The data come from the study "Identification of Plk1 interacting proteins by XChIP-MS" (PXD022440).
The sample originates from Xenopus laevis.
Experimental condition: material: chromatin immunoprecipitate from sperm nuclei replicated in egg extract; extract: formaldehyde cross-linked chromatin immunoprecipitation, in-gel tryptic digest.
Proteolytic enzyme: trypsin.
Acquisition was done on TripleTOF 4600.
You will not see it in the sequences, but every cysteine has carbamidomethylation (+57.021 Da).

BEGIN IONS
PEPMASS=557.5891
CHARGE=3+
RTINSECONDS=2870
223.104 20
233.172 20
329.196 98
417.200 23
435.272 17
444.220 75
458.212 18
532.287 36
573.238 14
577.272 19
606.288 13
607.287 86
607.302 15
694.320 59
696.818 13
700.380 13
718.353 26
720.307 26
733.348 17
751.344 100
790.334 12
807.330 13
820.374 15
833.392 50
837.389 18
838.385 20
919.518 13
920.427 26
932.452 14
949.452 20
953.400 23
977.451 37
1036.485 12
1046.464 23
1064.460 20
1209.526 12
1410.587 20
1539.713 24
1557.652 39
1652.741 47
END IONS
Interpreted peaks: 329.196: y3, 417.200: b7(2+), 444.220: y4, 532.287: b4, 607.287: y5, 694.320: y6, 718.353: b6, 751.344: y7, 820.374: y8-H2O, 833.392: b7, 838.385: y8, 920.427: b8, 953.400: y9, 977.451: b9, 1046.464: b10-H2O, 1064.460: b10, 1209.526: b11-H2O, 1410.587: y13, 1557.652: y14
Candidate sequences:
- IFRDGEDSGSYDGPR (99%)
Calculated mass: 1669.7332 Da; Precursor mass error: +7.3 ppm; Matched intensity: 68%; Bond coverage: 10 of 14; Residues the ladder does not order: R3-D4, G5-E6, G13-R15